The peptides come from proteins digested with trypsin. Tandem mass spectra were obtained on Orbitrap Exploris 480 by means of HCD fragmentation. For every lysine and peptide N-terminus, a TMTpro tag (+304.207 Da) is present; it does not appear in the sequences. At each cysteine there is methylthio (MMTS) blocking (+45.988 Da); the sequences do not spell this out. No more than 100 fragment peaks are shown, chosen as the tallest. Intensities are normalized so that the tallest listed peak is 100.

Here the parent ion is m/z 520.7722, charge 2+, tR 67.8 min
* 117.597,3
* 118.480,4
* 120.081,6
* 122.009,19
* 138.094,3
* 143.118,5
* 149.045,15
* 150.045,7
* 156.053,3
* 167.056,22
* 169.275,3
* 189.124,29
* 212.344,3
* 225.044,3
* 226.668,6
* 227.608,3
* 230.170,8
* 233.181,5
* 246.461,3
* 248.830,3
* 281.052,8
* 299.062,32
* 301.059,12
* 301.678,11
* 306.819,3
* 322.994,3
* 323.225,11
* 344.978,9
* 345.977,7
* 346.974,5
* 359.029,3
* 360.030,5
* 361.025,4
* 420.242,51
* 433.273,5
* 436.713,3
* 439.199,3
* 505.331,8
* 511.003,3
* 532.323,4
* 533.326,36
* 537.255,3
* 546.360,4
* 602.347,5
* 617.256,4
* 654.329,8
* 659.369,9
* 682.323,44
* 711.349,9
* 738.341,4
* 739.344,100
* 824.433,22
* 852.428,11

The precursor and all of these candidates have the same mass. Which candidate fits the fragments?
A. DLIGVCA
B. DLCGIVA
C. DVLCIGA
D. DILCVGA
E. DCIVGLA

Option: B; peptide: DLCGIVA. Ion matches (b and y): 2 for A, 6 for B, 1 for C, 2 for D and 2 for E.

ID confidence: strong
Ions assigned: 739.34 -> b4, 420.24 -> b1, 682.32 -> b3, 533.33 -> b2, 189.12 -> y2, 824.43 -> a5, 852.43 -> b5, 711.35 -> a4, 505.33 -> a2, 654.33 -> a3